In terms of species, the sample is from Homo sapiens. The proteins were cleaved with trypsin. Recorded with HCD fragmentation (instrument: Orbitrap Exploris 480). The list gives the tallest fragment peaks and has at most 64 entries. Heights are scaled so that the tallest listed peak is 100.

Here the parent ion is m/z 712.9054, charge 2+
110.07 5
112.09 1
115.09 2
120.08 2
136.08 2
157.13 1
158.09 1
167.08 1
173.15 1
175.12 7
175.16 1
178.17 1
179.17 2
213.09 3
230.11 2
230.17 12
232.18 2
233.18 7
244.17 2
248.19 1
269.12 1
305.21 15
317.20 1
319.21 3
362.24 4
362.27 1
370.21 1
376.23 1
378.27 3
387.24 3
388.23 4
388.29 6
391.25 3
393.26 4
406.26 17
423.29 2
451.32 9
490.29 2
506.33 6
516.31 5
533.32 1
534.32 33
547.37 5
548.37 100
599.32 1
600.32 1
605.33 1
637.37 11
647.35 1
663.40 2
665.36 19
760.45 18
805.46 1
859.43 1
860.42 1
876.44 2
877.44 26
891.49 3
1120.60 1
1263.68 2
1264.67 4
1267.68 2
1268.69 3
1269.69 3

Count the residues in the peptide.
Length: 7 residues.

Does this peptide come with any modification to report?
Yes. The peptide carries the following: a TMTpro tag on the N-terminus and a TMTpro tag on K7.

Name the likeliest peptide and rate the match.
{"(+304.21)-TQMPDPK(+304.21)": 0.99}

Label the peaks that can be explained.
548.37 (y2+), 534.32 (b2+), 877.44 (b5+), 665.36 (b3+), 760.45 (y4+), 406.26 (b1+), 305.21 (tag ion), 637.37 (a3+), 451.32 (y1+), 506.33 (a2+), 516.31 (b2-H2O+), 891.49 (y5+), 378.27 (a1+), 213.09 (internal PD), 663.40 (y3+), 860.42 (b5-NH3+), 859.43 (b5-H2O+), 647.35 (b3-H2O+)

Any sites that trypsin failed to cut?
None present.